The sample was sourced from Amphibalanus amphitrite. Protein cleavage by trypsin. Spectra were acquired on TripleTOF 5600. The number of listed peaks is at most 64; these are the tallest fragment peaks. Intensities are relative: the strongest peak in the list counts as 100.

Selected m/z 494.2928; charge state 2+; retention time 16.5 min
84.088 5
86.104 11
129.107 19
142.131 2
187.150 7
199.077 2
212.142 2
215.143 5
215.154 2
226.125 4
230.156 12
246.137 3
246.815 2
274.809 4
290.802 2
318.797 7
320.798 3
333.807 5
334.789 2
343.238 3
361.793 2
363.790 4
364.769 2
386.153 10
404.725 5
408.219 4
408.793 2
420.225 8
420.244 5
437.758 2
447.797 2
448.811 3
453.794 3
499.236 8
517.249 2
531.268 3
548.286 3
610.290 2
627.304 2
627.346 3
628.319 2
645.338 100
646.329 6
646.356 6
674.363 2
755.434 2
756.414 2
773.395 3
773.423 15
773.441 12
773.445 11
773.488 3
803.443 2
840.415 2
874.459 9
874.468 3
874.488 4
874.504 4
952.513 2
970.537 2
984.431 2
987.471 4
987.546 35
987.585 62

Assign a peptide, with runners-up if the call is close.
ITKPQC(cam)LK, 0.99

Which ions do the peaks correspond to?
{"187.150": "a2", "212.142": "b4-NH3++", "215.143": "b2", "343.238": "b3", "386.153": "PQC(cam) internal", "420.225": "y3", "437.758": "y7++", "499.236": "PQC(cam)L internal", "531.268": "y4-NH3", "548.286": "y4", "628.319": "y5-NH3", "645.338": "y5", "756.414": "y6-NH3", "773.441": "y6", "874.488": "y7", "987.585": "precursor"}

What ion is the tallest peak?
That's y5 at m/z 645.338, in other words the last 5 residues (PQCLK), charge 1+.

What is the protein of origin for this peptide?
Reverse transcriptase domain-containing protein (FJT64_027091, A0A6A4VWL0), residues 422 to 429; the same sequence is also encoded elsewhere (other genes: 1).

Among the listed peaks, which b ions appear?
b2 and b3.